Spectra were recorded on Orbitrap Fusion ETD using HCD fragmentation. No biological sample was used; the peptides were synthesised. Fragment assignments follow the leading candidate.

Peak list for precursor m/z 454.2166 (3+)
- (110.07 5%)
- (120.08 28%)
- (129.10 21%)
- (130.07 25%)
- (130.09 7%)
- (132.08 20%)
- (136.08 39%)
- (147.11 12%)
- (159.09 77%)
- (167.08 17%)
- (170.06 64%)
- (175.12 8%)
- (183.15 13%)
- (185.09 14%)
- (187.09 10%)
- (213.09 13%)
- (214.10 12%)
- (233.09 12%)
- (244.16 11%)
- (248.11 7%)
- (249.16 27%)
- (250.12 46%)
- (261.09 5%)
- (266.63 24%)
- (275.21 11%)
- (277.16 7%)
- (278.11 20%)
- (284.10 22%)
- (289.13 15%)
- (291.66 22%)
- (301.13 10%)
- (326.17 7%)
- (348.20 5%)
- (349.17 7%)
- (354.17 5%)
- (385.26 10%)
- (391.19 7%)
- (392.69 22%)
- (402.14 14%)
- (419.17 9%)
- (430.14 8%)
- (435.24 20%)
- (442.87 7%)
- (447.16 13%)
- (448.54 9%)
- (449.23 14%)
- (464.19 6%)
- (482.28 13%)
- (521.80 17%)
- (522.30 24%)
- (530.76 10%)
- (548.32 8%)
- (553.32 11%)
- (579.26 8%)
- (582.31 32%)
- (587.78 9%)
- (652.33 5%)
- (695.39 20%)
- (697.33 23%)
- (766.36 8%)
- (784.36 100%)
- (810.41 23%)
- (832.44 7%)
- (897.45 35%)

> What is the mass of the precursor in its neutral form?
Taking the proton mass 1.00728 off the m/z and then multiplying by 3 gives 1359.628 Da.

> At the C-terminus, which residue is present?
It is lysine (K).

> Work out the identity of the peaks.
147.11 (y1 +K); 275.21 (y2 +K); 435.24 (y3 +C(+57.02)); 582.31 (y4 +F); 291.66 (y4++); 697.33 (y5 +D); 349.17 (y5++); 784.36 (y6 +S); 392.69 (y6++); 897.45 (y7 +I); 449.23 (y7++); 530.76 (y8++ +Y); 587.78 (y9++ +N); 301.13 (b2 +WN); 464.19 (b3 +Y); 129.10 (y1-H2O); 130.09 (y1-NH3); 766.36 (y6-H2O); 579.26 (y9-NH3++); 284.10 (b2-NH3); 447.16 (b3-NH3); 448.54 (prec-NH3+++); 250.12 (internal NY-CO); 278.11 (internal NY); 289.13 (internal C(+57.02)K); 391.19 (internal NYI); 120.08 (imm(F)); 136.08 (imm(Y)); 159.09 (imm(W))

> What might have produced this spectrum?
WNYISDFC(+57.02)KK
Assignment confidence: firm
Alternative assignments: none